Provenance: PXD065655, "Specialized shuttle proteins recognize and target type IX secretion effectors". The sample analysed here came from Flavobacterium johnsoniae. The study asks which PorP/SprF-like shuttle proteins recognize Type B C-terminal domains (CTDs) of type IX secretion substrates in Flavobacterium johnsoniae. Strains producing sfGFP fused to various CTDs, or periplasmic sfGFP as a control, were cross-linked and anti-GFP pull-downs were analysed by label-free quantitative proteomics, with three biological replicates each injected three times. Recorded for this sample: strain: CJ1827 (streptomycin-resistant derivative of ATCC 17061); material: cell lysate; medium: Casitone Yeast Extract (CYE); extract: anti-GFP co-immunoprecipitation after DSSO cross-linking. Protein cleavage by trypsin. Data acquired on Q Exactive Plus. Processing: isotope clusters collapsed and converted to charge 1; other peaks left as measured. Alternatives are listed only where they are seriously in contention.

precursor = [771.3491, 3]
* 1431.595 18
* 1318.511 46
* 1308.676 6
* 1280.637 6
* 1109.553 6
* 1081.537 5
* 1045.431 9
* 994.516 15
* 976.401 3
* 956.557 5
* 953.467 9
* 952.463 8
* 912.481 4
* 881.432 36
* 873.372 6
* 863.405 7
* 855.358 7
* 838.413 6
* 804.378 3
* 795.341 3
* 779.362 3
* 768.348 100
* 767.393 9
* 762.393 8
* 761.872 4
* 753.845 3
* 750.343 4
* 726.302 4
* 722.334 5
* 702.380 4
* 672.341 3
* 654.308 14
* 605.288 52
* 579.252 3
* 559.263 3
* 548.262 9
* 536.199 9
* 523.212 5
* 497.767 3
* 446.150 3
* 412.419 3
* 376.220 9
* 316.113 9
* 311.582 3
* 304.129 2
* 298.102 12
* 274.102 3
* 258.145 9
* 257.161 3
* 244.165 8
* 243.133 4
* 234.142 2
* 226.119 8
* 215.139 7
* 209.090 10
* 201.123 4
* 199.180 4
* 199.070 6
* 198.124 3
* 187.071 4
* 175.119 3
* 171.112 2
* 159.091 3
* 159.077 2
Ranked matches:
1) LDHSEGSFD[+57.0215]SADLIYGGDTQK [0.90]
Calculated mass: 2311.0240 Da
Intensity explained: 60%
Bond coverage: 10 of 20
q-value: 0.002
Protein: RagB/SusD domain protein (Fjoh_0404, A5FMX2)
Measured neutral mass: 2311.025 Da
Assigned peaks:
  768.348 y7
  605.288 y6
  1318.511 b12
  881.432 y8
  1431.595 b13
  994.516 y9
  376.220 y3
  258.145 y2-NH3
  548.262 y5
  855.358 b8-H2O
  873.372 b8
  1109.553 y10
  523.212 b9^2
  726.302 b7
  187.071 internal EG
  750.343 y7-H2O
  201.123 a2
  257.161 y2-H2O
  274.102 internal SEG
  446.150 internal D[+57.0215]SAD
  497.767 y9^2
  159.077 internal SA